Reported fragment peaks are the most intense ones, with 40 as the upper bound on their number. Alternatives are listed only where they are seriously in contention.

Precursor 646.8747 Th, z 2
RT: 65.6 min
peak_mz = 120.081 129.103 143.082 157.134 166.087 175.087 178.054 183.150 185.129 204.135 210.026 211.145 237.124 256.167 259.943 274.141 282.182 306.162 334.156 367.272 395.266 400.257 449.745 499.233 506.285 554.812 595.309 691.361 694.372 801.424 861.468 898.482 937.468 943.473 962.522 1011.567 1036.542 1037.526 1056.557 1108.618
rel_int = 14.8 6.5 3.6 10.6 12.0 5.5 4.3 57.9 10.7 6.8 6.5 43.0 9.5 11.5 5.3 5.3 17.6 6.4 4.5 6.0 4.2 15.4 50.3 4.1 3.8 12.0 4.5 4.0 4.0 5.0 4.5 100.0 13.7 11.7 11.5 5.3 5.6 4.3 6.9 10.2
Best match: LAPLPSWQPVGK (high)
Modified residues: none
Molecular formula: C62H97N15O15
Calculated monoisotopic mass: 1291.7289 Da
Matched intensity: 70%
Backbone bonds with an ion: 6 of 11
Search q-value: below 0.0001
Protein: Intercellular adhesion molecule 1 (ICAM1, P05362)
Measured neutral mass: 1291.735 Da
Order not fixed by the main ion series: L1-A2, S6-Q8, P9-V10, G11-K12
Peaks accounted for: 129.103 -> y_1-H2O, 157.134 -> a_2, 183.150 -> PL-CO internal, 185.129 -> b_2, 204.135 -> y_2, 211.145 -> PL internal, 282.182 -> b_3, 367.272 -> a_4, 395.266 -> b_4, 400.257 -> y_4, 449.745 -> y_8++, 499.233 -> PSWQ internal, 506.285 -> y_9++, 554.812 -> y_10++, 801.424 -> y_7, 898.482 -> y_8, 1011.567 -> y_9, 1108.618 -> y_10

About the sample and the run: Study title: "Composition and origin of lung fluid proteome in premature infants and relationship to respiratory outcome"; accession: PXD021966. Derived from Homo sapiens. Experimental condition: material: tracheal aspirate; clinical group: intubated premature infant with lung injury. Proteins were digested with trypsin. The spectra come from Q Exactive, and fragmentation was by HCD.